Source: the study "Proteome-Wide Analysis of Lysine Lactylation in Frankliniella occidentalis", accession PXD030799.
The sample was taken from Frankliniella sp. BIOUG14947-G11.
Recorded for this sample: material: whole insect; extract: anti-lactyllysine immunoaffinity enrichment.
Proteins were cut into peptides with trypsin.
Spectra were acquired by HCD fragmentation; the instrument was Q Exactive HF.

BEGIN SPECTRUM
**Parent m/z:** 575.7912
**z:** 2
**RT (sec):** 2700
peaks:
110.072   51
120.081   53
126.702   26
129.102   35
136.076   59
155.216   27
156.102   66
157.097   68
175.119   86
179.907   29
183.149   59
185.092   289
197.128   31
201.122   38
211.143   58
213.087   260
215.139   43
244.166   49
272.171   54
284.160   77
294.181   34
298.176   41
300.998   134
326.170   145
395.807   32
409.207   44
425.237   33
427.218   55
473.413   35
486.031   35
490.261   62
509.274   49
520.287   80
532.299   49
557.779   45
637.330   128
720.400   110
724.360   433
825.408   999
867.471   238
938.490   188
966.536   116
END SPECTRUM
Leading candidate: DPITSFK(lac)DR (probable)
Modifications: lactylation on K7
Molecular formula: C50H79N13O18
Monoisotopic mass: 1149.5666 Da
Matched intensity: 67%
Backbone bonds with an ion: 6 of 8
Measured neutral mass: 1149.568 Da
Ion assignments: immonium F 120.081, y1 175.119, int PI-CO 183.149, a2 185.092, int IT-H2O 197.128, int PI 211.143, b2 213.087, int IT 215.139, a3 298.176, b3 326.170, b4-H2O 409.207, b4 427.218, y3 490.261, y8-H2O++ 509.274, y4 637.330, y5 724.360, y6 825.408, y7 938.490